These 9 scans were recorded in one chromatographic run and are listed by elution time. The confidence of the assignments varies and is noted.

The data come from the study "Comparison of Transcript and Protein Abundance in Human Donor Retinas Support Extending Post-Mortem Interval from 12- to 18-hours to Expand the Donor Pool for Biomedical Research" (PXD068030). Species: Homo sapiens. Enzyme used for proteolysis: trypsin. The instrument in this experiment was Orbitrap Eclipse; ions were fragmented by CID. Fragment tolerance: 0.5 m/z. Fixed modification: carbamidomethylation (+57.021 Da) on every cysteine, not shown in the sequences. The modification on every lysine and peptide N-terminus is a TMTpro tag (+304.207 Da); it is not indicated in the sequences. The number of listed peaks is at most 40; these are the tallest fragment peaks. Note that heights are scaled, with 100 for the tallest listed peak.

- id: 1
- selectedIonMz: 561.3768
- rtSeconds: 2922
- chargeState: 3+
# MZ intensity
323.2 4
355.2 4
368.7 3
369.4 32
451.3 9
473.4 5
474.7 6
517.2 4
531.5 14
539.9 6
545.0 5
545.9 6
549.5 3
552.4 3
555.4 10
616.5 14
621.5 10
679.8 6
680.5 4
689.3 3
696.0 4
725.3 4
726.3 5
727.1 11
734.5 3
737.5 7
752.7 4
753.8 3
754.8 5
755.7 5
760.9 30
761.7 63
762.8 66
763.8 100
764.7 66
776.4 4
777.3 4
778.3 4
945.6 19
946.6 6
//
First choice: KPNLGLK
Probability: 50%
Other possibilities: something unlisted 50%
Assignments: 369.4 [b1++]; 451.3 [y1]; 473.4 [y6++]; 531.5 [b4++]; 555.4 [precursor-H2O+++]; 616.5 [b6++]; 621.5 [y3]; 734.5 [y4]; 737.5 [b1]; 945.6 [y6]; 946.6 [y6 13C]

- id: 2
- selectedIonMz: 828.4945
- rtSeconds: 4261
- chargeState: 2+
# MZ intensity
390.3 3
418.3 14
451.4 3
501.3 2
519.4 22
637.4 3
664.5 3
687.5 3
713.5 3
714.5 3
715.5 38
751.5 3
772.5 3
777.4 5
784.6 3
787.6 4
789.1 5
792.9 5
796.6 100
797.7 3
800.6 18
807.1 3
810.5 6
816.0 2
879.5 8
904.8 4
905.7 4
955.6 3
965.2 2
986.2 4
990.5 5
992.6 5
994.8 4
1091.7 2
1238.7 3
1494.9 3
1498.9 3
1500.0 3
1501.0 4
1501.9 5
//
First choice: IM[Oxidation]VLGANWK
Probability: 90%
Theoretical neutral mass: 1654.9726 Da | Intensity explained: 17% | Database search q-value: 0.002
Assignments: 390.3 [a1]; 418.3 [b1]; 451.4 [y1]; 637.4 [y2]; 664.5 [b3]; 751.5 [y3]; 777.4 [b4]; 879.5 [y5]; 992.6 [y6]; 1091.7 [y7]; 1238.7 [y8]

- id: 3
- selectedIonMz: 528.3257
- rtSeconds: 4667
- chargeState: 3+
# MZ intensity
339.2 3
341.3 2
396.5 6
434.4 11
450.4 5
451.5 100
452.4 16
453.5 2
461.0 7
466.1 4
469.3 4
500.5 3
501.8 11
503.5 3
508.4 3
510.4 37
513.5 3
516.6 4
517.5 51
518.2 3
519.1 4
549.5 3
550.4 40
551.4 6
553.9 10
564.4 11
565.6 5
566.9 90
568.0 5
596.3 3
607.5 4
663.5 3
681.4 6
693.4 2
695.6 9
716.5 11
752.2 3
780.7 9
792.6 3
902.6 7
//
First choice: MNIERALK
Probability: 60%
Other possibilities: something unlisted 40%
Assignments: 396.5 [y4++]; 434.4 [y1-NH3]; 451.5 [y1]; 452.4 [y1 13C]; 461.0 [y5++]; 510.4 [b6++]; 517.5 [y6++]; 550.4 [b2]; 551.4 [b2 13C]; 564.4 [y2]; 565.6 [y2 13C]; 566.9 [b7++]; 663.5 [b3]; 792.6 [b4]

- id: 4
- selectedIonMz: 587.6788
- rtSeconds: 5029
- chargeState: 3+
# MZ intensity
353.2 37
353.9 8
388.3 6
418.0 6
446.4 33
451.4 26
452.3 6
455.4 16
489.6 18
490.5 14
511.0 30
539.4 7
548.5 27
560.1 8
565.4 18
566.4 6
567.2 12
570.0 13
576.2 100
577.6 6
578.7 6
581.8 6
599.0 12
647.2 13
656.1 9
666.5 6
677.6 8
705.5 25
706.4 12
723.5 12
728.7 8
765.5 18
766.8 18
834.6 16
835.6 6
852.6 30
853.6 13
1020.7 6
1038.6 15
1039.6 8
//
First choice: LSFLSWGTNK
Probability: 99%
Theoretical neutral mass: 1760.0118 Da | Intensity explained: 52% | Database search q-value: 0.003
Assignments: 418.0 [b5-H2O++]; 446.4 [y5-H2O++]; 451.4 [y1]; 452.3 [y1 13C]; 455.4 [y5++]; 511.0 [b6-H2O++]; 539.4 [b7-H2O++]; 548.5 [b7++]; 565.4 [y2]; 566.4 [y2 13C]; 581.8 [precursor-H2O+++]; 599.0 [b8++]; 656.1 [b9++]; 666.5 [y3]; 705.5 [y4-H2O]; 723.5 [y4]; 765.5 [b4]; 852.6 [b5]; 853.6 [b5 13C]; 1020.7 [b6-H2O]; 1038.6 [b6]; 1039.6 [b6 13C]

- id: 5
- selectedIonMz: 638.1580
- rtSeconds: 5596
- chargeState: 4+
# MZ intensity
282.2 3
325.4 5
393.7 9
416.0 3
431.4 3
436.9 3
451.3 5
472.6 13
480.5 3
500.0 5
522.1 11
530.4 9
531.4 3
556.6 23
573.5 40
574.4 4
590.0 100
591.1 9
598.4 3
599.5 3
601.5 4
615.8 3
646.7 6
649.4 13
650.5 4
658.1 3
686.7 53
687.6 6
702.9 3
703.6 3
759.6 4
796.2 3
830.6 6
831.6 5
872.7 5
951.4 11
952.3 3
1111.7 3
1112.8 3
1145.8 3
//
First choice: LLEVLSGEILPKPTK
Probability: 99%
Theoretical neutral mass: 2548.6025 Da | Intensity explained: 64% | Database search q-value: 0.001
Assignments: 325.4 [y3++]; 451.3 [y1]; 500.0 [b7-H2O++]; 573.5 [b8++]; 590.0 [y5++]; 646.7 [y6++]; 649.4 [y3]; 650.5 [y3 13C]; 686.7 [b10++]; 759.6 [b4]; 796.2 [y9++]; 872.7 [b5]; 951.4 [b12++]; 1145.8 [b8]

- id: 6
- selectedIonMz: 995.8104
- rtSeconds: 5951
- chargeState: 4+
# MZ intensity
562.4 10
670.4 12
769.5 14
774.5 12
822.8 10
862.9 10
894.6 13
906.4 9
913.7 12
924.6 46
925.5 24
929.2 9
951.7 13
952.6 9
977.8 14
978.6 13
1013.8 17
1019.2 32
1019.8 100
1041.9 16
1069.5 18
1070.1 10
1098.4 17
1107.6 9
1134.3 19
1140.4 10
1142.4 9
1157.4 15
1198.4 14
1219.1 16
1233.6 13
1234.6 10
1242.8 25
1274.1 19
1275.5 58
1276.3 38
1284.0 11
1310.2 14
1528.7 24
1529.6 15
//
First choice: not identified

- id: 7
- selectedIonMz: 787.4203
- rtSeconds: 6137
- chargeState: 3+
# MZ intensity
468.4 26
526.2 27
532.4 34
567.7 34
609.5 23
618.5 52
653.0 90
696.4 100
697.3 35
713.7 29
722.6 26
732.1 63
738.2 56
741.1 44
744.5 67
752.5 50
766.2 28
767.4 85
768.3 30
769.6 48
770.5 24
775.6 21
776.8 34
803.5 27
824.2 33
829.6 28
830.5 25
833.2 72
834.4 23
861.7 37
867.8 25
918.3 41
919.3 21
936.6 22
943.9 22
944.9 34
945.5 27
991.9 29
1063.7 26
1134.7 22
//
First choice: NVWVFLATSGTLAGIM[Oxidation]GM[Oxidation]R
Probability: 90%
Theoretical neutral mass: 2359.2353 Da | Intensity explained: 49% | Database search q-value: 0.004
Assignments: 526.2 [y4]; 653.0 [b9-H2O++]; 696.4 [y6]; 697.3 [y6 13C]; 732.1 [b11-H2O++]; 741.1 [b11++]; 767.4 [y7]; 768.3 [y7 13C]; 803.5 [b4]; 824.2 [b13-H2O++]; 833.2 [b13++]; 861.7 [b14++]; 918.3 [b15++]; 991.9 [b16++]; 1063.7 [b6]; 1134.7 [b7]

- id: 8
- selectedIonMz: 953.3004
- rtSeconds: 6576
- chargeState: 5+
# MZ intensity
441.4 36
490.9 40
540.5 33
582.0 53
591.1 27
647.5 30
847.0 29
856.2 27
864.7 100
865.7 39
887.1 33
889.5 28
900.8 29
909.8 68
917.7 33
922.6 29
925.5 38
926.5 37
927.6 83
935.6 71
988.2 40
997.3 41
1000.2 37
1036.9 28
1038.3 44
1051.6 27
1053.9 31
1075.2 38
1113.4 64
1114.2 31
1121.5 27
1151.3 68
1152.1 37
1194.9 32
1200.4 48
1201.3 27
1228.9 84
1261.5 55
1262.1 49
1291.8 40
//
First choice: unassigned

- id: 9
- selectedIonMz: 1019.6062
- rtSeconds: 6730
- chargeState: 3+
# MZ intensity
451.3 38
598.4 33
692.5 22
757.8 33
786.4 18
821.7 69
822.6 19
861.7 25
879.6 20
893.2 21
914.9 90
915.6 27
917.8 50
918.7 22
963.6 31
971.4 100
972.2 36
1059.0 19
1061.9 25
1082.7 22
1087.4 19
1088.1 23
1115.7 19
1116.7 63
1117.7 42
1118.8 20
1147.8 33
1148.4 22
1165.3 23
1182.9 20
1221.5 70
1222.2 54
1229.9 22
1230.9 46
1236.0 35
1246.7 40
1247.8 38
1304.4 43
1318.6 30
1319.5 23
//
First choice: QLNLLSTATPAVGAWLVPIDQLK
Probability: 90%
Theoretical neutral mass: 3055.7931 Da | Intensity explained: 41% | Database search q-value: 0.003
Assignments: 451.3 [y1]; 692.5 [y3]; 757.8 [b12++]; 786.4 [b13++]; 821.7 [b14++]; 914.9 [b15++]; 971.4 [b16++]; 1116.7 [y7]; 1117.7 [y7 13C]; 1229.9 [y8]; 1246.7 [b9]; 1247.8 [b9 13C]